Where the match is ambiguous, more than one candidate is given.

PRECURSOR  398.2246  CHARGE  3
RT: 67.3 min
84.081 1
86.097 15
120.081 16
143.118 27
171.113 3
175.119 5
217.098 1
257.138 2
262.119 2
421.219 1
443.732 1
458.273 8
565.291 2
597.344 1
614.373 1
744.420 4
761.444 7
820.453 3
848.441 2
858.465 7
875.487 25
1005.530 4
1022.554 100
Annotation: 175.119 = y_1 +R, 458.273 = y_4 +PSV, 614.373 = y_5 +R, 761.444 = y_6 +F, 875.487 = y_7 +N, 1022.554 = y_8 +F, 171.113 = b_2 +GL, 597.344 = y_5-NH3, 744.420 = y_6-NH3, 858.465 = y_7-NH3, 1005.530 = y_8-NH3, 143.118 = a_2, 262.119 = internal-FN, 565.291 = internal-FNFR, 86.097 = L/I immonium, 120.081 = F immonium
Assignment: GLFNFRPSVR (99%)
Elemental formula: C55H85N17O13
Calculated mass: 1191.6513 Da
Matched intensity: 95%
Cleavages seen: 6 of 9
Protein: Activating signal cointegrator 1 complex subunit 3 (ASCC3, Q8N3C0)
Residues: 1509-1518
Measured neutral mass: 1191.652 Da
Order taken from the database: G1-L2, P7-V9

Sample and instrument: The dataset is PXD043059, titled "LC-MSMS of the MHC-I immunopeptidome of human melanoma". The biological source of the sample is Homo sapiens. Sample details: extract: MHC class I immunoprecipitated peptides. The peptides under study were measured in the absence of a protease digestion step. The mass spectrometer used for acquisition was orbitrap.